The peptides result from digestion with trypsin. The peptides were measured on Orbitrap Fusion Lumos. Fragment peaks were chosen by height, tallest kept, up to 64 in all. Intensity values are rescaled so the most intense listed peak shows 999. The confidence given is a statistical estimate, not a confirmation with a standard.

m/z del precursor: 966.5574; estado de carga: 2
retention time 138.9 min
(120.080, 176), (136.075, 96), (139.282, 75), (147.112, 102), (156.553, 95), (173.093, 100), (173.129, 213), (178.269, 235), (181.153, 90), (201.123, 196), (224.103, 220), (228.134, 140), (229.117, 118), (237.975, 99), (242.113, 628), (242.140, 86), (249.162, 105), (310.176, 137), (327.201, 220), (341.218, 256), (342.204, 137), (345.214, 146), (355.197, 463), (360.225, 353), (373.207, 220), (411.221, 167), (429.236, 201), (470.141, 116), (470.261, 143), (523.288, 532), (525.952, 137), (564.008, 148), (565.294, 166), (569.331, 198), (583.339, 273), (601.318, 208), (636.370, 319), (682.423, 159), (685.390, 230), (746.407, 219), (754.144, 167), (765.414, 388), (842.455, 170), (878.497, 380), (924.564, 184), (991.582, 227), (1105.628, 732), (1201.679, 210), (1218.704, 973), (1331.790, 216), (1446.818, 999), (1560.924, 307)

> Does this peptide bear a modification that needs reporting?
No.

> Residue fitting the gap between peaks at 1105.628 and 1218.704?
Gap of 113.076 observed, consistent with residue mass 113.084 for leucine or isoleucine (L/I).

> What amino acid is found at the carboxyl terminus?
Lysine [K].

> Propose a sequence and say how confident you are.
ATSLLDIINLIELYNVK
Probability correct: 0.99

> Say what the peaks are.
147.11 is y1, 360.23 is y3, 523.29 is y4, 636.37 is y5, 765.41 is y6, 878.50 is y7, 991.58 is y8, 1105.63 is y9, 1218.70 is y10, 1331.79 is y11, 1446.82 is y12, 173.09 is b2, 373.21 is b4, 601.32 is b6, 1201.68 is y10-NH3, 242.11 is b3-H2O, 355.20 is b4-H2O, 345.21 is a4, 173.13 is SL-CO internal, 201.12 is SL internal, 228.13 is IN internal, 229.12 is LD internal, 341.22 is IIN internal, 342.20 is LLD internal, 429.24 is SLLD internal, 470.26 is NLIE internal, 136.08 is imm. Y